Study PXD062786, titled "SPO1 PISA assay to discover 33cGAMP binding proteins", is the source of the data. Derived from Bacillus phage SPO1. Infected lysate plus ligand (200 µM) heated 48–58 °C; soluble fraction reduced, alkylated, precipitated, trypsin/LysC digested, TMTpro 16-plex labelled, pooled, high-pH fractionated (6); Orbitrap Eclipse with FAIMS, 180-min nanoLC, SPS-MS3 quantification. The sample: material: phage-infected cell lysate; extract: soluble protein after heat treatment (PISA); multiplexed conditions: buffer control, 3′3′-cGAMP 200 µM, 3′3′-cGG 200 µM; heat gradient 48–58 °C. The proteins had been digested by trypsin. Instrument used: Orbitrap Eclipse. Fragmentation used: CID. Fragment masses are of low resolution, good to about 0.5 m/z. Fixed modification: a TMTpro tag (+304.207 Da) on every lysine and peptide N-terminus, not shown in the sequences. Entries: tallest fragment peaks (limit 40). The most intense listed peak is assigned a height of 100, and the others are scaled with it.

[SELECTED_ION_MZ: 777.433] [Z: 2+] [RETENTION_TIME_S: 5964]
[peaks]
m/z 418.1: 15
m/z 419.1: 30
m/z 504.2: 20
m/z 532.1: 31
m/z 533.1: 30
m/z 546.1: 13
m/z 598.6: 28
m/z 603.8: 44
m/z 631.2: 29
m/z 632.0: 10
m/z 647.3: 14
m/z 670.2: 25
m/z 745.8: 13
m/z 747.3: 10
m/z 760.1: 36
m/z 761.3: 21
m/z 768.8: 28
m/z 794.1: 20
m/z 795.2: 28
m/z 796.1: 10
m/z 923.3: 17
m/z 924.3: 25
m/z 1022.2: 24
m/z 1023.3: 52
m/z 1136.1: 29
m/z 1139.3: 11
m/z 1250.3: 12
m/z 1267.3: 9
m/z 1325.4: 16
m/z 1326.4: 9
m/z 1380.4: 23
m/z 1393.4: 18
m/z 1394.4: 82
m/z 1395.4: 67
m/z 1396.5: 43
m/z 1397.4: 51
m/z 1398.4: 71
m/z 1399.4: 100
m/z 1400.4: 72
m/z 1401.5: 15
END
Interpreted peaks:
- 794.1: y7
- 923.3: y8
- 1022.2: y9
- 419.1: b1
- 532.1: b2
- 631.2: b3
- 760.1: b4
- 504.2: a2
- 632.0: b3 iso1
Putative peptide: NIVESYQGALR - high, 90%
Molecular formula: C62[13C]7H113N17[15N]2O21; Backbone bonds with an ion: 4 of 10; Observed mass: 1552.851 Da; Order not shown by the fragments: S5-R11